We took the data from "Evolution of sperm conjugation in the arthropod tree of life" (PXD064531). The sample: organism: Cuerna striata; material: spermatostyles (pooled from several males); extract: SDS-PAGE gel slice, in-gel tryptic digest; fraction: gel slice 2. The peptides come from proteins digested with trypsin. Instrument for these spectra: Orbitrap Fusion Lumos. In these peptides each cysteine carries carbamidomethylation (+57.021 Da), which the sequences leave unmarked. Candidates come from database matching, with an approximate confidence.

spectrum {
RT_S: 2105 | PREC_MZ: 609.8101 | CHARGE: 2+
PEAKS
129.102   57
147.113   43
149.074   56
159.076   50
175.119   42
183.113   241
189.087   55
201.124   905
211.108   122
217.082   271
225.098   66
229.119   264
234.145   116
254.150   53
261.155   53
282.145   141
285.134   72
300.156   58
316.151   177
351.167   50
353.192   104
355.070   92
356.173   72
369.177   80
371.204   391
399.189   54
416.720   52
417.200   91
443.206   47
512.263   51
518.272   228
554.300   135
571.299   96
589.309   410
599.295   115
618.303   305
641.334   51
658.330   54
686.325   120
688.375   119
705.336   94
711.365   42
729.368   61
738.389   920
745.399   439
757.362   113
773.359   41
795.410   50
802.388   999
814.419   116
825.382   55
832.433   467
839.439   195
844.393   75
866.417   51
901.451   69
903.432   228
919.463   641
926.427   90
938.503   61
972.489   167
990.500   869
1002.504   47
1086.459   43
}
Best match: EVASSGVAFHSK
Assignment confidence: high
Modified residues: none
Formula: C53H83N15O18
Calculated monoisotopic mass: 1217.6041 Da
Precursor error: +1.3 ppm
Share of listed intensity explained: 54%
Protein match: Fatty acid synthase (g.38084, A0A1B6FRX1)
Neutral mass: 1217.606 Da
Residues whose order the peaks leave open: E1-V2
Fragment assignments:
mz,ion
201.12,a2
990.50,y10
919.46,y9
832.43,y8
745.40,y7
589.31,y5
371.20,y3
229.12,b2
518.27,y4
972.49,y10-H2O
282.15,b3-H2O
211.11,b2-H2O
688.38,y6
234.15,y2
814.42,y8-H2O
353.19,y3-H2O
571.30,y5-H2O
369.18,b4-H2O
285.13,FH internal
356.17,AFH internal
901.45,y9-H2O
225.10,HS internal
300.16,b3
129.10,y1-H2O
416.72,y8^2
159.08,AS internal
443.21,AFHS internal
147.11,y1
Probable second peptide in the scan: TDVTPSPM[Oxidation]AQR [z=2] - y1 175.12, b2 217.08, b3 316.15, b4 417.20, y5 618.30, y6 705.34, y7 802.39, y8 903.43, y9 1002.50